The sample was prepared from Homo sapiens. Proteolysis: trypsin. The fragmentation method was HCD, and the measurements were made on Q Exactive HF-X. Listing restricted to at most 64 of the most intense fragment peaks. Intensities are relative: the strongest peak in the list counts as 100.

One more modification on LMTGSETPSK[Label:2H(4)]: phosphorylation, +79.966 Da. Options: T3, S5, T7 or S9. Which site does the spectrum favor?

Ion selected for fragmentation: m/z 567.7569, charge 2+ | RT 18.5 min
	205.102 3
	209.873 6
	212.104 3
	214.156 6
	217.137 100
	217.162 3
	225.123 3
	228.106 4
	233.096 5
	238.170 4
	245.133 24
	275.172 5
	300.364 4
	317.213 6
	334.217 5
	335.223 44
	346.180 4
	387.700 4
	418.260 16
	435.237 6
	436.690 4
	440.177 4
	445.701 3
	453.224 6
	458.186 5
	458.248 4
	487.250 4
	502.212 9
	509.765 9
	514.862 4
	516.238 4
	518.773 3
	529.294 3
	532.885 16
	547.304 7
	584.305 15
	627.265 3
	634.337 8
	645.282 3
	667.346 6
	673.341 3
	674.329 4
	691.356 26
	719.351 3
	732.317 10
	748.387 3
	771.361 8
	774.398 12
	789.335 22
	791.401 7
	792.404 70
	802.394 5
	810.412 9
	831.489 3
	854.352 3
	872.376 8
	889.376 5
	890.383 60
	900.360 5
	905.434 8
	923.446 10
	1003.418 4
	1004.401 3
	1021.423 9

It is on T7, making the peptide LMTGSET[Phospho]PSK[Label:2H(4)]. Looking at y4 at 516.238 and y5 at 645.282, the match is with T7, not with S5. Supporting ion data: y2 at 238.170 and y3 at 335.223. Fit: T7, not S9. On the basis of y4 at 516.238, y6 at 732.317 and y7 at 789.335, the site that fits is T7, not T3.

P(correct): 0.98
Peak annotations:
int(MT-CO)	205.102
a2	217.137
int(MT)	233.096
y2	238.170
b2	245.133
y3-H2O	317.213
y3	335.223
b3	346.180
y4-H3PO4	418.260
y8-H2O²⁺	436.690
y9-H2O²⁺	502.212
y4	516.238
p-H3PO4²⁺	518.773
y5-H3PO4	547.304
y5-H2O	627.265
y6-H3PO4	634.337
y5	645.282
y7-H3PO4	691.356
y6	732.317
y7	789.335
y8-H3PO4	792.404
y8-H2O	872.376
y8	890.383
y9-H3PO4	923.446
y9-H2O	1003.418
y9-NH3	1004.401
y9	1021.423